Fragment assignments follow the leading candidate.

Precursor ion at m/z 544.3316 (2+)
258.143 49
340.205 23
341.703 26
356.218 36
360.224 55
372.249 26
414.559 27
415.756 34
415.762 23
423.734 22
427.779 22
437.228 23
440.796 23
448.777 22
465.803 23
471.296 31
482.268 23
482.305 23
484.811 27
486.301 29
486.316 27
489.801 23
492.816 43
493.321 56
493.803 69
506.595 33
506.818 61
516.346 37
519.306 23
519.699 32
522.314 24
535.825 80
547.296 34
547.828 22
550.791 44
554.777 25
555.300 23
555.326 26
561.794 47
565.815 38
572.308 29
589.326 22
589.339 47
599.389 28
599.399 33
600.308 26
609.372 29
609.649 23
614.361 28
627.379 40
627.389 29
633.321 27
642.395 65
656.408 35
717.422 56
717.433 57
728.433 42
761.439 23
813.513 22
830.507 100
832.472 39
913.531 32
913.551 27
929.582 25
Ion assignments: b3 at 258.143, y4 at 360.224, y8²⁺ at 415.756, b5-NH3 at 482.305, KQTK internal at 486.301, y10²⁺ at 493.803, b10²⁺ at 506.818, y6-NH3 at 572.308, y6 at 589.326, a6 at 599.389, b6-H2O at 609.372, b6 at 627.379, y7 at 717.422, b7 at 728.433, y8 at 830.507, b9 at 913.551, y9 at 929.582
Peptide: TGVLKQTKGVG
Posterior probability: 99%
Competing matches: none in contention
Formula: C47H86N14O15 | Theoretical neutral mass: 1086.6397 Da | Precursor mass error: +8.2 ppm | Matched intensity: 32% | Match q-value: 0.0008 | Measured neutral mass: 1086.649 Da | Order not shown by the fragments: K8-G9

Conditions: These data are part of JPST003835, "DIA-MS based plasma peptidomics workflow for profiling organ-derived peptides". This sample is of Mus musculus origin. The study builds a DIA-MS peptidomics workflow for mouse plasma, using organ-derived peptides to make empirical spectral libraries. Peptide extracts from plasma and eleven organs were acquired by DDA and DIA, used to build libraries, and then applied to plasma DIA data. The sample: material: liver; extract: endogenous peptide extract. Was there a digestion step? No, the peptides were measured without protease treatment. Data were collected on timsTOF HT.